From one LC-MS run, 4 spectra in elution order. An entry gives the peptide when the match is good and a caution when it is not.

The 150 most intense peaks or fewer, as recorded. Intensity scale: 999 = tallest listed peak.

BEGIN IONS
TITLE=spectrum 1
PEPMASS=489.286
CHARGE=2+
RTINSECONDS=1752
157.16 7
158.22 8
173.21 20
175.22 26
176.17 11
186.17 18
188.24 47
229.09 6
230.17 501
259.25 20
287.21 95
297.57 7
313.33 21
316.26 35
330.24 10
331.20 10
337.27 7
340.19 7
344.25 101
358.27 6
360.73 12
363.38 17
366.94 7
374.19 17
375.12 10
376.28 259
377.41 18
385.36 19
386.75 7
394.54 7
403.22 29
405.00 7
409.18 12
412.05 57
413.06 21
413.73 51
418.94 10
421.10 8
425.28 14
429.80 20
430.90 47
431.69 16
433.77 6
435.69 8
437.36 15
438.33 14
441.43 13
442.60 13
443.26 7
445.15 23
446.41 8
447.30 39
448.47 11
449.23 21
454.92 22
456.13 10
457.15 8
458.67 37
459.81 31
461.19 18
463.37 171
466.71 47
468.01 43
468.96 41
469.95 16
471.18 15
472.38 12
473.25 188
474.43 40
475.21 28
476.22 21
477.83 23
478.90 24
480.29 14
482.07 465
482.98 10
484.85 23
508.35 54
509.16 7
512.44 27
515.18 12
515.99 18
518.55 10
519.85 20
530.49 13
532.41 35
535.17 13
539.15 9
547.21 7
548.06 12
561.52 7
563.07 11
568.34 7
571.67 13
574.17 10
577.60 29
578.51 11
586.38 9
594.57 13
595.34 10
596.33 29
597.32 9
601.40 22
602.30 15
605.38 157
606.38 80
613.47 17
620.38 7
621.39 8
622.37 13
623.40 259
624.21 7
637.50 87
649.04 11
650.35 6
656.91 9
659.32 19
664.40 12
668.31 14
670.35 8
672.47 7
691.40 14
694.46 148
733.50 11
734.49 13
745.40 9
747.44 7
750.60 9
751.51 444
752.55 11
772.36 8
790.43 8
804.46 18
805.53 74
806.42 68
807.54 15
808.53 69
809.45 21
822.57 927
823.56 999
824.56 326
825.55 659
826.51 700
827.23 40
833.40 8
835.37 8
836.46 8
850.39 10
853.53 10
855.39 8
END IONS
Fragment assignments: none made
Leading candidate: unidentified

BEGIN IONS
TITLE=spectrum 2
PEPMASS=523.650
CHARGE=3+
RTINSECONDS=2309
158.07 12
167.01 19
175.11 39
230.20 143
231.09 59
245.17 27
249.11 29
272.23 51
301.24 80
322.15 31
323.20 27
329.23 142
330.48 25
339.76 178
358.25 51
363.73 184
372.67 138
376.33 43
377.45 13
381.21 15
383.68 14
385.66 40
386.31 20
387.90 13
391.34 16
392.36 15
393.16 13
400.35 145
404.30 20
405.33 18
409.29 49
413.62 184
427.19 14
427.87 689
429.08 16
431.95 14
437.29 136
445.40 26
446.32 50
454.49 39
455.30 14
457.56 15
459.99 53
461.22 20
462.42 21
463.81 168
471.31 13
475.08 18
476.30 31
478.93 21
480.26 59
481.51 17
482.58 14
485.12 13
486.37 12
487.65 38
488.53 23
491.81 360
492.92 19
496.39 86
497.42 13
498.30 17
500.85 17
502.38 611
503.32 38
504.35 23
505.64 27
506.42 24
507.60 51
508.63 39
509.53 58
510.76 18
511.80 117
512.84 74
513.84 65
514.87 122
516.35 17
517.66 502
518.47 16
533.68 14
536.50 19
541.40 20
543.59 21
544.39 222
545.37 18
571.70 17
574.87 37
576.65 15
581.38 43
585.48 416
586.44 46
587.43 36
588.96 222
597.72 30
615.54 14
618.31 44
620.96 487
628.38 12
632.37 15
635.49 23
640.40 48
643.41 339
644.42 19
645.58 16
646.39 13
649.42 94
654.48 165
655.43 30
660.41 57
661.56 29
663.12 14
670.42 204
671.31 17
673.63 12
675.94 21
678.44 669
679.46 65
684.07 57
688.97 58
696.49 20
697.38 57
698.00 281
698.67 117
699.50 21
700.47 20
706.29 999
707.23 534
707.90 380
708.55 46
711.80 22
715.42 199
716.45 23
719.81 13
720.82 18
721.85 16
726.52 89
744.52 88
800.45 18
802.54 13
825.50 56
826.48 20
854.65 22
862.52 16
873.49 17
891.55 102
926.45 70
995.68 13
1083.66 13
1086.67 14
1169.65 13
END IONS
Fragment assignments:
y1	175.11
y5	618.31
y6	715.42
y8^2	585.48
y9^2	620.96
b1	329.23
b2	400.35
b4	854.65
b4^2	427.87
b7^2	588.96
b8^2	654.48
b9^2	698.00
precursor-H2O^3	517.66
y6 isotope	716.45
Leading candidate: [TMT6plex]-VAPK[TMT6plex]PPQMSR (prob. 0.95)
PTMs: a TMT 6/10/11-plex tag on the N-terminus and a TMT 6/10/11-plex tag on K4 | Calculated mass: 1567.9274 Da | Share of listed intensity explained: 27% | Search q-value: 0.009 | Protein: Stromal interaction molecule 1 (STIM1, Q13586) | Residues the ladder does not order: P3-K4, P6-Q7

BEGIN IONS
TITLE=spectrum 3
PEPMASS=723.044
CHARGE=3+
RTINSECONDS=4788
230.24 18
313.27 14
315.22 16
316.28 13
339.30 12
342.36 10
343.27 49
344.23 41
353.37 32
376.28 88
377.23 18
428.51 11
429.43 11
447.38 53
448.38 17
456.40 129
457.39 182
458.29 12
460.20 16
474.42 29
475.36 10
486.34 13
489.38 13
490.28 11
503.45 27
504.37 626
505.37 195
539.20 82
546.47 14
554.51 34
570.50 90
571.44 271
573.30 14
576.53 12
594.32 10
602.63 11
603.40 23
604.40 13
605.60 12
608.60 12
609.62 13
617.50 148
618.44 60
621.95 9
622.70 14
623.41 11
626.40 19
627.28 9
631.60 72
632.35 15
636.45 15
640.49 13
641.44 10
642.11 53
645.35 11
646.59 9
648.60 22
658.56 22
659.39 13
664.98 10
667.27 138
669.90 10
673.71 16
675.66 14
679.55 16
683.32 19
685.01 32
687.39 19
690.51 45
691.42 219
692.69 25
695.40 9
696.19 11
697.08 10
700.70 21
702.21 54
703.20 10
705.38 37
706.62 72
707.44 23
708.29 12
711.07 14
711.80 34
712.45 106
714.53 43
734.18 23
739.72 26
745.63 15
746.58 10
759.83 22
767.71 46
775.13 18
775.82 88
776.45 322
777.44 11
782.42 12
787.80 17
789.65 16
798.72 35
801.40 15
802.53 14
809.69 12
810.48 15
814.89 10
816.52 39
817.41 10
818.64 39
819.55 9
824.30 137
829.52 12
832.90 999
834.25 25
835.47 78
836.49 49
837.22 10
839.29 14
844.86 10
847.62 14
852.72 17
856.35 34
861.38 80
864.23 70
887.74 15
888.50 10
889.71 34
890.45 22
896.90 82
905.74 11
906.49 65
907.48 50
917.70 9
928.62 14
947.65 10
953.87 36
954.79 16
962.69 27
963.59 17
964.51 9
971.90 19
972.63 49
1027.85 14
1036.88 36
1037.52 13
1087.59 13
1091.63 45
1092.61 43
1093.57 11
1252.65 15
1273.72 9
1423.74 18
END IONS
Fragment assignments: none made
Leading candidate: no reliable match

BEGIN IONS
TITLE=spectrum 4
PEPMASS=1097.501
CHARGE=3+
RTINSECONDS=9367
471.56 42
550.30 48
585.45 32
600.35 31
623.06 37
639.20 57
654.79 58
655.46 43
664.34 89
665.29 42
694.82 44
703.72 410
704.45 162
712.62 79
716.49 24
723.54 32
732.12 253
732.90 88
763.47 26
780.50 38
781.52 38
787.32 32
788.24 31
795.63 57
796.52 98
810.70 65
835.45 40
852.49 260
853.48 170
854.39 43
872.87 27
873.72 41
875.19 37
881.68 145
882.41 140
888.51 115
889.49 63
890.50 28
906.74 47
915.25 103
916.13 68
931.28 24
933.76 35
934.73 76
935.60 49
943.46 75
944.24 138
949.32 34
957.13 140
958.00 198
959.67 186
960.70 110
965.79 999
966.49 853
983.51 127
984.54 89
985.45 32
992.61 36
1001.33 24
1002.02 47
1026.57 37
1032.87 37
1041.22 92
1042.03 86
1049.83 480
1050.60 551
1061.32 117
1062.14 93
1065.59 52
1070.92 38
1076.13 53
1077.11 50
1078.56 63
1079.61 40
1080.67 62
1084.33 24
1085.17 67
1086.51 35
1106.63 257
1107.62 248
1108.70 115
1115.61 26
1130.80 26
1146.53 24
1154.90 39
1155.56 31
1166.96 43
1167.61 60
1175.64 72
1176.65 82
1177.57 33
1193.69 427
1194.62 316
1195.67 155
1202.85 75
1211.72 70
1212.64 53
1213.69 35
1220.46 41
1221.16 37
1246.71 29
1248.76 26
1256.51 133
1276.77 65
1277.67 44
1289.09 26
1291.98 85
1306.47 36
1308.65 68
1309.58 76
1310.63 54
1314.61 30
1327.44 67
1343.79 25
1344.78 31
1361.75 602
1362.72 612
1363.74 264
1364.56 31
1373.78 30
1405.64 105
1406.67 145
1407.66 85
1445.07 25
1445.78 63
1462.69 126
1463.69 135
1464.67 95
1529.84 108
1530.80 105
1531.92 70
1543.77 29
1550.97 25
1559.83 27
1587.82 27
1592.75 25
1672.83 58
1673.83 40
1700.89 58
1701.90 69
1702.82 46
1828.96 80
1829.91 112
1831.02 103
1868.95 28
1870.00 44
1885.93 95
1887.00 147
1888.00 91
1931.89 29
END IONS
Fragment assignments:
y4	550.30
y5	664.34
y7	852.49
y8	983.51
y11	1308.65
y12	1405.64
y12^2	703.72
y13	1462.69
y13^2	732.12
y16^2	881.68
y18^2	965.79
y20^2	1049.83
b4	585.45
b5	716.49
b7	888.51
b8	959.67
b9	1106.63
b10	1193.69
b12	1361.75
b14	1529.84
b16	1700.89
b17	1828.96
b17^2	915.25
b18	1885.93
y7-NH3	835.45
y8-NH3	966.49
b10-H2O	1175.64
b10-NH3	1176.65
b12-H2O	1343.79
y5 isotope	665.29
y7 isotope	853.48
b7 isotope	889.49
b8 isotope	960.70
y8 isotope	984.54
b10-NH3 isotope	1177.57
b10 isotope	1194.62
y13 isotope	1463.69
b14 isotope	1530.80
b16 isotope	1701.90
b17 isotope	1829.91
Leading candidate: [TMT6plex]-GAINMGDAFSPAPAGNQGPPPMMGMNM[Oxidation]NNR (prob. 0.90); alternatively [TMT6plex]-GAINMGDAFSPAPAGNQGPPPMMGM[Oxidation]NMNNR (prob. 0.05)
Same sequence; the site is what is uncertain.
PTMs: a TMT 6/10/11-plex tag on the N-terminus and oxidation on M27 | Calculated mass: 3289.4762 Da | Share of listed intensity explained: 49% | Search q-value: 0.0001 | Protein: Paraspeckle component 1 (PSPC1, Q8WXF1) | Residues the ladder does not order: G1-N4, G6-D7, P11-A12, P13-A14, G15-N16, P20-M22, G24-M25, M27-R30

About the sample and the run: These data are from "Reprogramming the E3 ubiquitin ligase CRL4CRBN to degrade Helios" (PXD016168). Sample organism: Homo sapiens. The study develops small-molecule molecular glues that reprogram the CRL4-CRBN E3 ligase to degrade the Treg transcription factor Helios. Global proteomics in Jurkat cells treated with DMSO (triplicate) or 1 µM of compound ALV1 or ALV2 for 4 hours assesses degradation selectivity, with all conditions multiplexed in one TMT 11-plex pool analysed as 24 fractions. Sample details: run type: fraction series; strain: Jurkat; material: cells; health: T-cell acute lymphoblastic leukemia cell line; time: 4 hours; tmt channels: vehicle (DMSO) x3, ALV1 1 µM, ALV2 1 µM; fraction: 14. For digestion, trypsin was used. Spectra were acquired by CID fragmentation; the instrument was Orbitrap Fusion Lumos. The fragment scans are low resolution (about ±0.5 m/z).